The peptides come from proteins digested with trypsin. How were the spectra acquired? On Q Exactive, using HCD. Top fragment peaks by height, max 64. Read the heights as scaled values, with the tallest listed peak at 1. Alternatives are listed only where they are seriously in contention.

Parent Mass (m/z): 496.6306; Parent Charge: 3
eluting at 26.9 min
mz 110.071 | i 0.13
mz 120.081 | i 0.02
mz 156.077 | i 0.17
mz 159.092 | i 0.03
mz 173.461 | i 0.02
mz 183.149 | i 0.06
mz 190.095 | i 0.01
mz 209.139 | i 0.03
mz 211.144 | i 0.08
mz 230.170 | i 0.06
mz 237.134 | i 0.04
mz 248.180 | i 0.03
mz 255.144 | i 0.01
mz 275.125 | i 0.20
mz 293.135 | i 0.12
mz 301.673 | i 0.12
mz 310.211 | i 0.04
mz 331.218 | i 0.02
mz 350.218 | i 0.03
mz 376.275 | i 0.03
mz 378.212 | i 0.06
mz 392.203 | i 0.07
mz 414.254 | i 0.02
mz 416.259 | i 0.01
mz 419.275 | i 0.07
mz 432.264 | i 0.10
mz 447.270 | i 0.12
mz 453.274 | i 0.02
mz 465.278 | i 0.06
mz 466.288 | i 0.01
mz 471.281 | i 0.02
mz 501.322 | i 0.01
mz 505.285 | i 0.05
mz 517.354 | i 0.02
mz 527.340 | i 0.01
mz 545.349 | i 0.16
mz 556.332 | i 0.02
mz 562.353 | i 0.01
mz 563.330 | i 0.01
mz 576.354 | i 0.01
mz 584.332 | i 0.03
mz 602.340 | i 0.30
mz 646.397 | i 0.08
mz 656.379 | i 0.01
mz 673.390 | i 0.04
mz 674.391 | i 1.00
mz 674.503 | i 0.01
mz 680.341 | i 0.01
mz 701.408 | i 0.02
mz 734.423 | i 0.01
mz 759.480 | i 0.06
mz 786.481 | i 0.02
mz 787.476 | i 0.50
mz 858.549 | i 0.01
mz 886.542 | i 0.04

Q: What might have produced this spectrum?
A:
#1 (+229.16)-TTLELVPLVHH - 0.99

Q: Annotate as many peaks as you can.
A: 156.077 y1, 293.135 y2, 392.203 y3, 505.285 y4, 602.340 y5, 301.673 y5++, 701.408 y6, 331.218 b1, 432.264 b2, 545.349 b3, 674.391 b4, 787.476 b5, 886.542 b6, 275.125 y2-H2O, 414.254 b2-H2O, 527.340 b3-H2O, 656.379 b4-H2O, 517.354 a3, 646.397 a4, 759.480 a5, 858.549 a6, 183.149 int(PL-CO), 209.139 int(VH-CO), 211.144 int(PL), 237.134 int(VH), 310.211 int(LVP), 350.218 int(LVH), 447.270 int(PLVH), 110.071 H immonium, 230.170 intact tag

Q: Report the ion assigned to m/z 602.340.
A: mz=602.340; ion=y5; description=the last 5 residues (PLVHH), charge 1+